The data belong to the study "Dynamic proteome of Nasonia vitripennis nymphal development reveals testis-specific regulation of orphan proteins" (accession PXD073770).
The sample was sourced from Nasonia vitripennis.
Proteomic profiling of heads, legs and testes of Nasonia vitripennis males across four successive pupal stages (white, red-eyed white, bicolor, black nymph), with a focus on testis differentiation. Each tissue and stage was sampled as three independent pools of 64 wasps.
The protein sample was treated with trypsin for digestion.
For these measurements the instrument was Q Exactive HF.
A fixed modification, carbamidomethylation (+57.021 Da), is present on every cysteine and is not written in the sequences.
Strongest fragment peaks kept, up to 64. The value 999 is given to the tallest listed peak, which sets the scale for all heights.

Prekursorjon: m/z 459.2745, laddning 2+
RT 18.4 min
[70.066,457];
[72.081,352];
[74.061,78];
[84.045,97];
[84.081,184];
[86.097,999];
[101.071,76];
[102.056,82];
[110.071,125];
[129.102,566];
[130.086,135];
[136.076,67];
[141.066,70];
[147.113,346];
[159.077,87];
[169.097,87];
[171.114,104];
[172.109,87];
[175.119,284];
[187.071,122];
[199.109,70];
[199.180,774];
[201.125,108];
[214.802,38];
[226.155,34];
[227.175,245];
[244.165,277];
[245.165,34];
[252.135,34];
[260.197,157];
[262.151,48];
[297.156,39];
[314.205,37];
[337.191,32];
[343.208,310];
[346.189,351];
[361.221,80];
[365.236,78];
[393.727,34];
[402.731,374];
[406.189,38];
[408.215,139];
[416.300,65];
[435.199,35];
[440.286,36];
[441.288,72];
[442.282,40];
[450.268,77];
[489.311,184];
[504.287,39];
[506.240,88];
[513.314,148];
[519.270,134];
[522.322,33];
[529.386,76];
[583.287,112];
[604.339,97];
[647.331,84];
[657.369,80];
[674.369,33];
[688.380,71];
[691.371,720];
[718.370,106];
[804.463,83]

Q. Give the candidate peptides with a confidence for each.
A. LLSDKVSR
Assignment confidence: confident, 99%

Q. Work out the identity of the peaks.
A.
| m/z | ion |
|---|---|
| 175.119 | y1 |
| 262.151 | y2 |
| 361.221 | y3 |
| 489.311 | y4 |
| 604.339 | y5 |
| 691.371 | y6 |
| 346.189 | y6++ |
| 804.463 | y7 |
| 402.731 | y7++ |
| 227.175 | b2 |
| 314.205 | b3 |
| 343.208 | y3-H2O |
| 393.727 | y7-H2O++ |
| 199.180 | a2 |
| 450.268 | p-H2O++ |
| 201.125 | internal-LS |
| 72.081 | imm V |
| 84.081 | imm K-NH3 |
| 86.097 | imm L/I |

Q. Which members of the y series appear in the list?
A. y1, y2, y3, y4, y5, y6 and y7.

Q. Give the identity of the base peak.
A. The ion imm L/I accounts for m/z 86.097: the immonium ion of leucine or isoleucine.